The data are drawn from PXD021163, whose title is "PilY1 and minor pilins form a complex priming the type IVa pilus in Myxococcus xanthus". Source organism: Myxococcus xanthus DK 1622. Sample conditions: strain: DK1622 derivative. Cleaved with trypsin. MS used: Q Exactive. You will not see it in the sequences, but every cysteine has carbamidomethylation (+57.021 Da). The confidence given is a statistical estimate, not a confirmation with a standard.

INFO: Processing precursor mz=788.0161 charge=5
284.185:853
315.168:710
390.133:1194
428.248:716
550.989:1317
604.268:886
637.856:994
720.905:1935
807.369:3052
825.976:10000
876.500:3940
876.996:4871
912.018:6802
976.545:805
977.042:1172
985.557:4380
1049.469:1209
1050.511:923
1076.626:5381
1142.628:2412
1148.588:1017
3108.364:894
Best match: MEELTGGTFTISSLGQSGGLFATPIINHPEVGILGVHR [90%]
Modifications: none; Elemental formula: C175H279N47O54S; Calculated mass: 3935.0251 Da; Explained intensity: 86%; Backbone bonds with an ion: 10 of 37; Organism: Myxococcus xanthus; Precursor neutral mass: 3935.044 Da; Residues the ladder does not order: M1-E3, L4-T5, G6-Q16, S17-L20, P24-I25, I26-H28, P29-E30, V31-R38
Fragment assignments:
m/z 284.185: y8^3
m/z 1076.626: y10
m/z 720.905: y13^2
m/z 825.976: y15^2
m/z 550.989: y15^3
m/z 876.500: y16^2
m/z 912.018: y17^2
m/z 985.557: y18^2
m/z 1142.628: y22^2
m/z 390.133: b3
m/z 604.268: b5
m/z 976.545: y18-H2O^2
m/z 977.042: y18-NH3^2
m/z 1049.469: b10-H2O
m/z 315.168: int SGGL
m/z 876.996: y16^2+i